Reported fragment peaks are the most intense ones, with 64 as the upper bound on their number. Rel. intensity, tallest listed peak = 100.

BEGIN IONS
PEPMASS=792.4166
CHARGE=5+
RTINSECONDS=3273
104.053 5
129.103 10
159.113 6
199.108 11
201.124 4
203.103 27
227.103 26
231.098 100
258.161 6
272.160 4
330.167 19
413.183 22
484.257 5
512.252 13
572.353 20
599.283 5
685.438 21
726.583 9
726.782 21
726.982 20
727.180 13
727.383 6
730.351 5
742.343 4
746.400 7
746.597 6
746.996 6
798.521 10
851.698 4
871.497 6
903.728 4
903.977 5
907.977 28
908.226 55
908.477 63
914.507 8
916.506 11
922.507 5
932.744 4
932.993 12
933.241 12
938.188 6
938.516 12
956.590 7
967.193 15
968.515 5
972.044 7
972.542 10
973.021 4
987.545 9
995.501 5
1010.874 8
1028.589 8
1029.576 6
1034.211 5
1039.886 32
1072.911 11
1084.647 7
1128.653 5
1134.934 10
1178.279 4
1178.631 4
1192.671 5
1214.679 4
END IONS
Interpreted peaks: Imm-M 104.053; internal PE-CO 199.108; a2+ 203.103; internal PE 227.103; b2+ 231.098; internal SAI 272.160; b3+ 330.167; internal PEW 413.183; internal VPEW 512.252; y5+ 572.353; internal PEWVS 599.283; y6+ 685.438; y33^5 726.583; y33^5 13C 726.782; y33^5 13C2 726.982; y33^5 13C3 727.180; b6+ 742.343; y34^5 746.400; y34^5 13C 746.597; y7+ 798.521; y24+++ 871.497; y25+++ 914.507; y17++ 922.507; y26+++ 938.188; y26+++ 13C 938.516; y9+ 956.590; y27+++ 967.193; y18++ 972.044; y18++ 13C 972.542; y28+++ 1010.874; y19++ 1028.589; y29+++ 1039.886; y30+++ 1072.911; y10+ 1084.647; y31+++ 1134.934; y22++ 1192.671
Best match: TEVPEWVSMSAEDIEAKIVEMAKDGKQSAIIGNILR
Certainty: 0.99
Mods: none
Elemental formula: C172H285N45O57S2
Theoretical neutral mass: 3957.0227 Da
Share of listed intensity explained: 64%
Residues whose order the peaks leave open: T1-E2, P4-E5, D13-I14, E15-K17, E20-K26, S28-A29, G32-R36

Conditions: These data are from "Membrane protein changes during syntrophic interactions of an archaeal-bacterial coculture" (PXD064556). Species listed for the study: Nitratidesulfovibrio vulgaris str. Hildenborough and Methanococcus maripaludis S2. The sample: treatment: monoculture; material: whole cells; medium: CCMA medium, anaerobic, 37 °C; time: stationary phase. Proteolysis: trypsin. Instrument: Orbitrap Exploris 480, HCD.